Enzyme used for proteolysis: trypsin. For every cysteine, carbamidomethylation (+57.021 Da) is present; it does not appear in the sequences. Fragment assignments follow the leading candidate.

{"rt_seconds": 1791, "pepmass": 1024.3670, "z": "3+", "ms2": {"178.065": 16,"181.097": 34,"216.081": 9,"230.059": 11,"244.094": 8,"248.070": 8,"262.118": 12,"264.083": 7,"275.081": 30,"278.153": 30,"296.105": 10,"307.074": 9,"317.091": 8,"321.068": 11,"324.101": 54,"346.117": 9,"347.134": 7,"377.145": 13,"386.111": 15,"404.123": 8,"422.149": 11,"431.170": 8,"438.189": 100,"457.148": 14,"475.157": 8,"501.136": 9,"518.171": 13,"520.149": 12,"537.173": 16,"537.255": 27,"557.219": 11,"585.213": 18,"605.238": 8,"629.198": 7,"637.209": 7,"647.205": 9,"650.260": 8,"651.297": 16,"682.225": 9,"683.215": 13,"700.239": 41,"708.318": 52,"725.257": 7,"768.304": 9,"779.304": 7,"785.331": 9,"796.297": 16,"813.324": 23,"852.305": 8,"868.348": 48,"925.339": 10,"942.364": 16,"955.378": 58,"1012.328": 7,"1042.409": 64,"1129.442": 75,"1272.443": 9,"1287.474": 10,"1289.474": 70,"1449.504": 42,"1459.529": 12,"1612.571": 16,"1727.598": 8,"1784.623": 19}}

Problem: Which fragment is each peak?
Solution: 230.059: CS-H2O internal, 244.094: AGD internal, 248.070: CS internal, 262.118: NF internal, 275.081: CN internal, 278.153: y2+, 296.105: a2+, 321.068: CC internal, 324.101: b2+, 346.117: CNA internal, 377.145: NFD internal, 386.111: ECN-H2O internal, 404.123: ECN internal, 422.149: CNF internal, 431.170: CGNV internal, 438.189: y3+, 475.157: ECNA internal, 537.173: CNFD internal, 537.255: y4+, 557.219: a4+, 585.213: b4+, 651.297: y5+, 682.225: b5-H2O+, 683.215: b5-NH3+, 700.239: b5+, 708.318: y6+, 725.257: y12++, 785.331: a6+, 796.297: b6-NH3+, 813.324: b6+, 868.348: y7+, 925.339: b7-NH3+, 942.364: b7+, 955.378: y8+, 1042.409: y9+, 1129.442: y10+, 1272.443: y11-NH3+, 1287.474: b10+, 1289.474: y11+, 1449.504: y12+, 1459.529: b12+, 1612.571: y13+, 1727.598: y14+, 1784.623: y15+

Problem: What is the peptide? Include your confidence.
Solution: {"YCNFDIECNAGDYCCSSSCGNVCMK": "99%"}